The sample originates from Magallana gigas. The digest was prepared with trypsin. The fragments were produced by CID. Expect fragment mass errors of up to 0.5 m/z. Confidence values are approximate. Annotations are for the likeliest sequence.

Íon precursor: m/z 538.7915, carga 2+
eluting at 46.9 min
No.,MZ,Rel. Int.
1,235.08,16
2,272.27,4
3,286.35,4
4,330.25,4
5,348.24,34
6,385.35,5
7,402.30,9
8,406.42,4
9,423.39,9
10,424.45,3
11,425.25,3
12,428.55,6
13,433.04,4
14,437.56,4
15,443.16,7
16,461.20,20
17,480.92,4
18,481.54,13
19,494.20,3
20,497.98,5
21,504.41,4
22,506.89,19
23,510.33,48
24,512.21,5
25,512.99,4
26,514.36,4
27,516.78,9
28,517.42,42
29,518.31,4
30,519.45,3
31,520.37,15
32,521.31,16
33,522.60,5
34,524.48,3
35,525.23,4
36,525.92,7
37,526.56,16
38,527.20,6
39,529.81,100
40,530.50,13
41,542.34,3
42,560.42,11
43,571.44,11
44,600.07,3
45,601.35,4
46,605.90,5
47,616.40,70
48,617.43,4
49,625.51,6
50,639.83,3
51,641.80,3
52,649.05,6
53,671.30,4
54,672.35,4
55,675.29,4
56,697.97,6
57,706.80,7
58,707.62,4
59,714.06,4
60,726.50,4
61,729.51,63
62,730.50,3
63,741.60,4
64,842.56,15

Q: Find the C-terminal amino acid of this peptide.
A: Arginine, symbol R.

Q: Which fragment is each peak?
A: 402.30 y3, 517.42 y4, 616.40 y5, 729.51 y6, 842.56 y7, 235.08 b2, 348.24 b3, 461.20 b4, 560.42 b5, 675.29 b6, 330.25 b3-H2O, 542.34 b5-H2O, 529.81 p-H2O++, 518.31 y4 isotope, 617.43 y5 isotope, 730.50 y6 isotope

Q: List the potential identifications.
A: M(+15.99)SLLVDNLR
Confidence in the match: very high, 99%

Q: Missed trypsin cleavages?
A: No missed sites.

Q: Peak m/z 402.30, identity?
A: m/z 402.30 is y3: the last 3 residues (NLR), charge 1+.